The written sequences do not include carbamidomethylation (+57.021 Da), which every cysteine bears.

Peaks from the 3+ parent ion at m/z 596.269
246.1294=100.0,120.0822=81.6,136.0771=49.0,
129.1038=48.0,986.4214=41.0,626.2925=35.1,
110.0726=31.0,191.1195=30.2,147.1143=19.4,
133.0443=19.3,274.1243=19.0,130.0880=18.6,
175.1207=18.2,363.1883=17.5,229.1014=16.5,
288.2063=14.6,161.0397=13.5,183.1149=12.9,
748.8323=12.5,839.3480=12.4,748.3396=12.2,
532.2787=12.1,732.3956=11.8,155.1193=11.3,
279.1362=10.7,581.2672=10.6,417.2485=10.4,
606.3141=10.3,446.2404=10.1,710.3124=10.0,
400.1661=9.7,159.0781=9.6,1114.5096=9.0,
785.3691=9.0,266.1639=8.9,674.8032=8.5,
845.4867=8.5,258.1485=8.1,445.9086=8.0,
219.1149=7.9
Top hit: CLFN[Deamidated]HKFEESMSEK
Certainty: secure
PTMs: deamidation on N4; Molecular formula: C77H115N19O26S2; Monoisotopic mass: 1785.7702 Da; Intensity explained: 66%; Taxon: Homo sapiens; Observed mass: 1785.785 Da; Stretches of unproven order: C1-L2, F3-N4, S10-M11, S12-E13
Peak labels: 110.07 -> H immonium | 120.08 -> F immonium | 129.10 -> y1-H2O+ | 130.09 -> y1-NH3+ | 133.04 -> a1+ | 147.11 -> y1+ | 246.13 -> a2+ | 258.15 -> y2-H2O+ | 266.16 -> HK internal | 274.12 -> b2+ | 363.19 -> y3+ | 400.17 -> FN[Deamidated]H internal | 581.27 -> y5+ | 626.29 -> y10++ | 674.80 -> y11-H2O++ | 710.31 -> y6+ | 748.34 -> y12-H2O++ | 748.83 -> y12-NH3++ | 839.35 -> y7+ | 986.42 -> y8+ | 1114.51 -> y9+

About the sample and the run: Species sampled: Homo sapiens. The sample: material: cell line. The protease here was trypsin. The spectra were recorded with HCD fragmentation.